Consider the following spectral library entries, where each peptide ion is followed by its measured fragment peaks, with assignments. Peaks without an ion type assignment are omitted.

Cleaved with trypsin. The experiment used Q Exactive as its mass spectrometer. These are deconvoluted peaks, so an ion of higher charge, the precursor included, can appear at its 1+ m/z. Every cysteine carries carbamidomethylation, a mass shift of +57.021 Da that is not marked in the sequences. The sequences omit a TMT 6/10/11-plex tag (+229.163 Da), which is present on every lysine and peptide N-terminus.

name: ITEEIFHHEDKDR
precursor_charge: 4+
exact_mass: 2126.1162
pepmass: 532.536
mass|rel_int|label
120.081|49|Imm-F
157.109|2|y1-H2O+
158.093|4|y1-NH3+
175.119|42|y1+
203.103|3|int TE-CO
230.170|39|tag ion
231.098|3|int TE
239.114|4|int HE-CO
247.130|3|int HH-CO
249.098|2|int HE-H2O
257.140|5|int FH-CO
267.108|10|int HE
275.125|8|int HH
285.135|11|int FH
315.260|11|a1+
343.253|23|b1+
382.136|3|int HED
426.292|6|b2-H2O+
444.302|19|b2+
473.293|5|int DK
545.350|11|a3+
555.334|4|b3-H2O+
573.345|50|b3+
588.320|3|int DKD
647.404|20|y3+
674.393|27|a4+
702.388|100|b4+
717.362|8|int EDKD
745.404|2|y4-NH3+
762.431|11|y4+
787.477|8|a5+
815.472|28|b5+
873.464|3|y5-H2O+
891.473|20|y5+
934.545|3|a6+
962.540|11|b6+
968.501|4|b12-NH3++
1011.506|5|y6-NH3+
1028.533|74|y6+
1147.574|3|y7-H2O+
1165.592|32|y7+
1312.660|15|y8+
1425.744|3|y9+
2127.123|2|parent+
Reliability: 99%

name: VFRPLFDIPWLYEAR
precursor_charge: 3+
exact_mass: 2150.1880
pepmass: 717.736
mass|rel_int|label
120.081|54|Imm-F
136.076|31|Imm-Y
157.108|4|y1-H2O+
158.093|14|y1-NH3+
159.092|16|Imm-W
175.119|44|y1+
229.130|4|y2-NH3+
230.170|89|tag ion
246.157|19|y2+
329.239|14|b1+
356.721|7|b4-NH3++
397.224|4|int IPW
473.241|3|int PLFD
615.382|16|b3-NH3+
651.346|8|y5+
837.426|7|y6+
917.455|4|y7-NH3+
934.476|22|y7+
1047.559|9|y8+
1104.641|100|b7+
1217.724|11|b8+
1314.777|13|b9+
1500.858|16|b10+
Reliability: 99%

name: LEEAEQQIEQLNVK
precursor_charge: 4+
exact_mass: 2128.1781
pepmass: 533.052
mass|rel_int|label
201.087|6|int EA
214.155|7|int QI-CO
215.139|4|int IE-CO
225.124|5|int IE-H2O
228.134|3|int LN
230.170|41|tag ion
240.098|33|int EQ-H2O
242.150|4|int QI
243.134|8|int IE
257.125|9|int QQ
258.109|11|int EQ
315.260|6|a1+
343.254|17|b1+
353.182|10|int QIE-H2O
371.193|8|int QIE
376.276|100|y1+
444.303|6|a2+
472.297|41|b2+
475.345|45|y2+
572.361|21|y3-NH3+
589.388|48|y3+
601.340|90|b3+
644.383|15|a4+
654.366|6|b4-H2O+
672.377|79|b4+
685.445|9|y4-NH3+
702.472|12|y4+
773.424|8|a5+
801.420|54|b5+
813.504|5|y5-NH3+
830.530|4|y5+
901.485|3|a6+
929.478|15|b6+
959.573|4|y6+
1040.511|3|b7-NH3+
1057.538|20|b7+
Reliability: 99%

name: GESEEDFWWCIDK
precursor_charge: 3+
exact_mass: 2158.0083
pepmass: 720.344
mass|rel_int|label
120.081|58|Imm-F
133.043|8|Imm-C(cam)
159.092|100|Imm-W
201.124|3|int ID-CO
229.118|2|int ID
230.170|60|tag ion
245.077|2|int ED
347.118|2|int WC
376.276|69|y1+
388.240|3|a2+
416.235|9|b2+
491.303|39|y2+
503.267|5|b3+
604.316|4|a4+
604.388|26|y3+
632.309|12|b4+
733.357|4|a5+
761.352|7|b5+
764.418|16|y4+
858.369|2|b6-H2O+
876.379|96|b6+
950.497|9|y5+
995.453|5|a7+
1023.448|29|b7+
1181.531|6|a8+
1209.527|7|b8+
Reliability: 99%